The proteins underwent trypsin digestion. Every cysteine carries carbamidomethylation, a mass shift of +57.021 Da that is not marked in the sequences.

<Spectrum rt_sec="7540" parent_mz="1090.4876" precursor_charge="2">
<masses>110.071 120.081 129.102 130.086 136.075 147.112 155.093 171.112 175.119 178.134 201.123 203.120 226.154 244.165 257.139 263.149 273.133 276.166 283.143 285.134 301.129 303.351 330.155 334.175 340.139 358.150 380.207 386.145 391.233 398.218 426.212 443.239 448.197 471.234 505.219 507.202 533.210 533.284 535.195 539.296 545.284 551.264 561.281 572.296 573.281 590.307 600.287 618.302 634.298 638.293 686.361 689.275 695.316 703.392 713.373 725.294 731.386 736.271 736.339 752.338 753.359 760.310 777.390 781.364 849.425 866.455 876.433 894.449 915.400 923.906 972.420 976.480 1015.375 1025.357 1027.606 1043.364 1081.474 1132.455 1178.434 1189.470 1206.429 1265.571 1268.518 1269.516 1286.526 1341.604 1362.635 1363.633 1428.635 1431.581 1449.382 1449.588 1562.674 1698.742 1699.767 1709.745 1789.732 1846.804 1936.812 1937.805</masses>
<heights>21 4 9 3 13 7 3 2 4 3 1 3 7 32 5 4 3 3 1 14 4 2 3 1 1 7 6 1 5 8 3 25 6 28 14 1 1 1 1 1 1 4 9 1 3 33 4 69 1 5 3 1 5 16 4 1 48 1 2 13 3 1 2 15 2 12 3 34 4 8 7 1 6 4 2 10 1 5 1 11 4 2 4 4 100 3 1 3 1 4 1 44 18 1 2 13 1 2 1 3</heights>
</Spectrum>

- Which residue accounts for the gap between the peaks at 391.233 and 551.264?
  With a residue mass of 160.031, cysteine (C) with carbamidomethylation matches the gap of 160.031.

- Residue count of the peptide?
  19 amino acid residues.

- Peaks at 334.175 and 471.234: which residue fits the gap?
  That is a gap of 137.059, so it matches histidine (H) (residue mass 137.059).

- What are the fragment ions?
  110.07 [immonium H], 120.08 [immonium F], 129.10 [y1-18], 130.09 [y1-17], 136.08 [immonium Y], 147.11 [y1], 171.11 [b2], 226.15 [y2-18], 244.17 [y2], 257.14 [HF-28 internal], 273.13 [YH-28 internal], 285.13 [HF internal], 301.13 [YH internal], 334.18 [b3], 358.15 [GYH internal], 391.23 [y3], 398.22 [HFI internal], 443.24 [a4], 448.20 [YHF internal], 471.23 [b4], 505.22 [GYHF internal], 535.20 [PGCGY internal], 551.26 [y4], 561.28 [YHFI internal], 590.31 [a5], 600.29 [b5-18], 618.30 [b5], 638.29 [y5], 695.32 [y6], 703.39 [a6], 713.37 [b6-18], 725.29 [y13^2], 731.39 [b6], 752.34 [y7], 866.46 [a7], 876.43 [b7-18], 894.45 [b7], 915.40 [y8], 923.91 [y16^2], 972.42 [y9], 1081.47 [precursor-18^2], 1132.46 [y10], 1189.47 [y11], 1265.57 [b11], 1268.52 [y12-18], 1269.52 [y12-18 isotope], 1286.53 [y12], 1428.64 [b12], 1431.58 [y13-18], 1449.59 [y13], 1562.67 [y14], 1709.75 [y15], 1789.73 [b16], 1846.80 [y16], 1936.81 [b17], 1937.81 [b17 isotope]

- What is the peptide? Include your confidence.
  IGYHFIYPGCGYGGSCFPK
Confidence in the match: 0.99

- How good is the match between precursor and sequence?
  Compared with the calculated m/z (1090.4901), the error amounts to -2.2 ppm.